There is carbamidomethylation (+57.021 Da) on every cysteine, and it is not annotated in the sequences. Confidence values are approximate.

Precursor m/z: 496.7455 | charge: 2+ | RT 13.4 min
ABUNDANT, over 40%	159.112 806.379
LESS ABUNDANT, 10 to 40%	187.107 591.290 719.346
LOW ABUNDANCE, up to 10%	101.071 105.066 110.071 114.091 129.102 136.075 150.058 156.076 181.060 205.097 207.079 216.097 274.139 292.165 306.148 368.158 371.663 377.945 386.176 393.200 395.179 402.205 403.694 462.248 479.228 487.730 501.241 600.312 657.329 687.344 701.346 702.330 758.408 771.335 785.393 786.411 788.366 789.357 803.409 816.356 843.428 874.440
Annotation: 806.379 -> y7; 159.112 -> a2; 187.107 -> b2; 591.290 -> y5; 719.346 -> y6; 462.248 -> y4; 403.694 -> y7++; 207.079 -> y2; 216.097 -> internal SQ; 395.179 -> y7-NH3++; 786.411 -> b7; 150.058 -> y1; 687.344 -> b6; 274.139 -> b3; 789.357 -> y7-NH3; 501.241 -> internal SQER; 843.428 -> b8; 788.366 -> y7-H2O; 758.408 -> a7; 306.148 -> y3; 101.071 -> immonium Q; 701.346 -> y6-H2O
Proposed sequence: SVSQERVGM
Reliability: 0.99
Modifications: none
Precursor error: +0.8 ppm
Bonds covered: 7 of 8
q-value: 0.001
Species: Homo sapiens
Neutral mass: 991.476 Da
Specificity: one end was not made by the enzyme

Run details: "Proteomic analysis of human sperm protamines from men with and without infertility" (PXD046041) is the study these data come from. The sample was taken from Homo sapiens. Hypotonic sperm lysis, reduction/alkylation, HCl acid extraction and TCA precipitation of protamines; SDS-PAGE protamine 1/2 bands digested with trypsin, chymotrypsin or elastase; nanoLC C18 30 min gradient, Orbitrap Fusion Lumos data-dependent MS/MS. Recorded for this sample: material: sperm; extract: acid-extracted protamines, gel bands of protamine 1 and 2. The proteins had been digested by chymotrypsin. These spectra were measured on Orbitrap Fusion Lumos.